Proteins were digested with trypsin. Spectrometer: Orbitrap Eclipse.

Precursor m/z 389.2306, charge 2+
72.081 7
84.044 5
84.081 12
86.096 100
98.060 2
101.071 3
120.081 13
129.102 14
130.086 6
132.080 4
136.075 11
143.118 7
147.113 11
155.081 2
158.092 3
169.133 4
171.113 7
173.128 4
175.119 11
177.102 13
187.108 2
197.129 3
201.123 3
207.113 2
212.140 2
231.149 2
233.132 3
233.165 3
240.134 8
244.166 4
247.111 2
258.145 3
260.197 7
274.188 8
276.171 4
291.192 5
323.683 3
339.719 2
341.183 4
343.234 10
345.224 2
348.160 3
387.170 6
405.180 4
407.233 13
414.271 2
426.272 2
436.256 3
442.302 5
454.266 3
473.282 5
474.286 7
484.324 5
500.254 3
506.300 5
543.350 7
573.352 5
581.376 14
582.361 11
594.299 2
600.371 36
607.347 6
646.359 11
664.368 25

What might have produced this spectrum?
IGTVM(+15.99)LK [confident, 99%]

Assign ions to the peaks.
  72.08 imm V
  84.08 imm K-NH3
  86.10 imm L/I
  129.10 y_1-H2O
  130.09 y_1-NH3
  143.12 a_2
  147.11 y_1
  171.11 b_2
  173.13 int(TV-CO)
  201.12 int(TV)
  240.13 int(GTV-H2O)
  244.17 a_3
  247.11 int(VM(+15.99))
  258.15 int(GTV)
  260.20 y_2
  323.68 y_6-H2O^2+
  343.23 y_3-CH4SO
  348.16 int(TVM(+15.99))
  405.18 int(GTVM(+15.99))
  407.23 y_3
  442.30 y_4-CH4SO
  454.27 b_5-CH4SO
  500.25 b_5-H2O
  506.30 y_4
  543.35 y_5-CH4SO
  600.37 y_6-CH4SO
  607.35 y_5
  646.36 y_6-H2O
  664.37 y_6

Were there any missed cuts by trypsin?
None were missed.